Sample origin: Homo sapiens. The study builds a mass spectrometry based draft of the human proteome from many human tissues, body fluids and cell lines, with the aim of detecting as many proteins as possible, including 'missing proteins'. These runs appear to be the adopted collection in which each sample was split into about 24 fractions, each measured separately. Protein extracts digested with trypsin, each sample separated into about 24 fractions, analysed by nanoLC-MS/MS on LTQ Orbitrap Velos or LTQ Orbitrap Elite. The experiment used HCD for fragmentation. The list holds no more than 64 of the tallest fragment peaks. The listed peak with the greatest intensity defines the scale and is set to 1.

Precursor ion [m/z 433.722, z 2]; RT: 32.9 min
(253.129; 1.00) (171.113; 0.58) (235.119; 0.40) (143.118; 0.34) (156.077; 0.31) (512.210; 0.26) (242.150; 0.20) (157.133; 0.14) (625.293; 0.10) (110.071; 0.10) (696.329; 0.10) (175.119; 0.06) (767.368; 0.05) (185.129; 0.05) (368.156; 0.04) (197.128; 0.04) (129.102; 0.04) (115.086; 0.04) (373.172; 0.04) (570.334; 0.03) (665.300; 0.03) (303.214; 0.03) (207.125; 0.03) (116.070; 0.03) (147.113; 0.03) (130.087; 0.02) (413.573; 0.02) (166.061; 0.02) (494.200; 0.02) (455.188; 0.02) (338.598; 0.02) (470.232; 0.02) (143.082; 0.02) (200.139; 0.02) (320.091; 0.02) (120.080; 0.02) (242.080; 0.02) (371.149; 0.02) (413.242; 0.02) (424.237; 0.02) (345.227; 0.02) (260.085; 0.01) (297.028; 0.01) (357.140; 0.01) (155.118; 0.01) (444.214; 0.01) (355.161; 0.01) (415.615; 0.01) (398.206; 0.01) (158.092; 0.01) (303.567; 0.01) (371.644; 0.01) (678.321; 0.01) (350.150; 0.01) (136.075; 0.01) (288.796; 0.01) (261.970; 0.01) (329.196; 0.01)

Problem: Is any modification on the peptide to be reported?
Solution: None to report.

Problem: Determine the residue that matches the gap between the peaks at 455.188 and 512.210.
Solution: The observed gap, 57.022, agrees with the residue mass of glycine (G), 57.021.

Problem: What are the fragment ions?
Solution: y1 +H = 156.077, y2 +P = 253.129, y3 +D = 368.156, y4 +S = 455.188, y5 +G = 512.210, y6 +L = 625.293, y7 +A = 696.329, y8 +A = 767.368, b2 +VA = 171.113, b3 +A = 242.150, y2-H2O = 235.119, y5-H2O = 494.200, y7-H2O = 678.321, a2 = 143.118, int(AA-CO) = 115.086, int(AA) = 143.082, int(AL-CO) = 157.133, int(AL) = 185.129, int(GSD) = 260.085, int(GSDP) = 357.140, int(LGSD) = 373.172, H immonium = 110.071

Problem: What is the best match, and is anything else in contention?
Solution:
1. VAALGSDPH: 99%

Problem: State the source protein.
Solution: Butyrophilin subfamily 1 member A1 (BTN1A1, Q13410), residues 141 to 149.

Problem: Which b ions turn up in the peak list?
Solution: b2 and b3.

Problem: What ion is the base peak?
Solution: The signal at m/z 253.129 corresponds to y2, namely the last 2 residues (PH), charge 1+.

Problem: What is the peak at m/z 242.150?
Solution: Identity of m/z 242.150: b3 - the first 3 residues (VAA), charge 1+.